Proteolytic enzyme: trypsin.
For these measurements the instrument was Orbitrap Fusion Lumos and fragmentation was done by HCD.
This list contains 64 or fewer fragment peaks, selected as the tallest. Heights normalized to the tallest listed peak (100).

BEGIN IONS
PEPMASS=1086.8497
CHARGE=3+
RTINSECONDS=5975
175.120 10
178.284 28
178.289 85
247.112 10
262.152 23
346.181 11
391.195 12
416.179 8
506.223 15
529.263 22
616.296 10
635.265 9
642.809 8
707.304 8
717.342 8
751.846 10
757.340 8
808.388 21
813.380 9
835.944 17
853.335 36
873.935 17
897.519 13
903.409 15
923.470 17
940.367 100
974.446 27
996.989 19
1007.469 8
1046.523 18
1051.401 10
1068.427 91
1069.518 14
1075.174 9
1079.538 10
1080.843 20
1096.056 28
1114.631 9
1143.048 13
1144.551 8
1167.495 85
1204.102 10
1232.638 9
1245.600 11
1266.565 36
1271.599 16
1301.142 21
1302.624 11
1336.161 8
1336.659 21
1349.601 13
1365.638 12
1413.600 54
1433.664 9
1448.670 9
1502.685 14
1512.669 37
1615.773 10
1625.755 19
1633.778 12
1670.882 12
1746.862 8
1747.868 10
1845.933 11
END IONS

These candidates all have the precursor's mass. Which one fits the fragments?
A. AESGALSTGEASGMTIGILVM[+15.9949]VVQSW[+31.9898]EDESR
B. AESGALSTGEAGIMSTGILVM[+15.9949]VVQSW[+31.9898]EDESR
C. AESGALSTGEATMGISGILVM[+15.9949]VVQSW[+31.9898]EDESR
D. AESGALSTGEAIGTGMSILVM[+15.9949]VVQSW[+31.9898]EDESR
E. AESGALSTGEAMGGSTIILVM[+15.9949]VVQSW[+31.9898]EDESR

The peptide is AESGALSTGEAIGTGMSILVM[+15.9949]VVQSW[+31.9898]EDESR (D).

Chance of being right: 90%
Labelled peaks:
y7: 940.367
y8: 1068.427
y9: 1167.495
y11: 1413.600
y12: 1512.669
y10: 1266.565
y6: 853.335
b11: 974.446
y2: 262.152
b6: 529.263
parent-H2O+++: 1080.843
y13: 1625.755
y23++: 1271.599
y4: 506.223
b10: 903.409
b12-H2O: 1069.518
b17-H2O: 1502.685
y20++: 1143.048
y11-CH4SO: 1349.601
y3: 391.195
y25++: 1365.638
b18: 1633.778
b14: 1245.600
b20: 1845.933
internal VM[+15.9949]V: 346.181
b15: 1302.624
b7: 616.296
y8-NH3: 1051.401
y1: 175.120
b19 isotope: 1747.868
internal VM[+15.9949]: 247.112
b18-H2O: 1615.773
b16: 1433.664
y5: 635.265
y13++: 813.380
y12-CH4SO: 1448.670
b8: 717.342
b5: 416.179
b13: 1144.551
b19: 1746.862
y11++: 707.304
y17++: 1007.469